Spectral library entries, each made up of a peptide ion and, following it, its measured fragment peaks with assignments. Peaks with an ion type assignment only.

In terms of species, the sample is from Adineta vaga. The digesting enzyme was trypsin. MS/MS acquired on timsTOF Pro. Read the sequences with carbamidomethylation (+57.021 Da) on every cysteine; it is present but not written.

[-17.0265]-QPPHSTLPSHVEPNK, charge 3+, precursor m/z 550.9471
322.152	11	int PHS
358.206	24	y3
362.193	19	y6^2+
443.207	51	b4
445.729	15	y8-NH3^2+
454.236	16	y8^2+
469.241	36	y4-H2O
524.260	20	b10-H2O^2+
530.231	25	b5
533.254	15	b10^2+
545.276	13	prec-NH3^3+
545.606	21	prec-NH3^3+ M+1
586.318	32	y5
604.817	17	y11^2+
613.280	16	b6-H2O
631.283	40	b6
647.317	38	b12^2+
664.345	10	y12-H2O^2+
673.350	39	y12^2+
695.839	9	b13^2+
721.872	35	y13^2+
722.375	41	y13^2+ M+1
726.359	36	b7-H2O
744.368	100	b7
810.416	40	y7
907.467	28	y8
910.438	18	b9-H2O
928.462	22	b9
Reliability: 99%

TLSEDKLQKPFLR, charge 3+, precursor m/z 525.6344
332.109	5	int SED
435.269	12	y3
451.283	6	y7^2+
460.202	6	int SEDK
515.300	16	y4-NH3
515.331	19	y8^2+
532.325	89	y4
572.846	20	y9^2+
637.367	19	y10^2+
660.419	57	y5
671.878	10	y11-H2O^2+
680.883	100	y11^2+
737.428	13	y12^2+
788.479	75	y6
884.532	12	y7-NH3
901.563	53	y7
Reliability: 99%

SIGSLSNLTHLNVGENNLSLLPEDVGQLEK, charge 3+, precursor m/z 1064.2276
507.760	4	y9^2+
564.297	4	y10^2+
574.321	9	y5
619.331	2	b12^2+
668.866	3	b13^2+
673.387	2	y6
761.903	2	b15^2+
788.421	4	y7
818.922	3	b16^2+
875.938	9	b17^2+
876.442	15	b17^2+ M+1
917.471	2	y8
923.478	3	b18-H2O^2+
923.975	4	b18-NH3^2+
927.977	5	y17^2+
932.484	30	b18^2+
966.992	9	b19-H2O^2+
975.999	12	b19^2+
1014.508	100	y9
1023.534	21	b20-H2O^2+
1032.538	16	b20^2+
1058.553	11	prec-NH3^3+
1080.073	6	b21-H2O^2+
1080.576	20	b21-NH3^2+
1089.082	38	b21^2+
1089.580	57	b21^2+ M+1
1127.596	15	y10
1210.134	2	y22^2+
1240.680	2	y11
1309.173	3	b25^2+
1327.710	9	y12
1336.725	3	b13
1337.719	4	b13 M+1
1495.795	3	y28^2+
Reliability: 99%

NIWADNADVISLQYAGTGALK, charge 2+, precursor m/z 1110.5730
388.257	27	y4
414.218	36	b3
485.251	30	b4
489.302	11	y5
546.326	94	y6
617.364	80	y7
686.332	11	a6
697.302	10	b6-NH3
714.324	56	b6
768.329	12	b7-NH3
780.422	47	y8
785.357	29	b7
900.382	22	b8
901.389	23	b8 M+1
908.485	46	y9
981.445	10	b9-H2O
997.005	40	y19^2+
997.506	72	y19^2+ M+1
999.445	22	b9
1000.450	26	b9 M+1
1021.567	9	y10
1095.521	13	b10-NH3
1101.558	24	prec-H2O^2+
1102.042	12	prec-NH3^2+
1108.597	81	y11
1112.556	100	b10
1199.577	15	b11
1221.681	19	y12
1435.787	12	y14
Reliability: 99%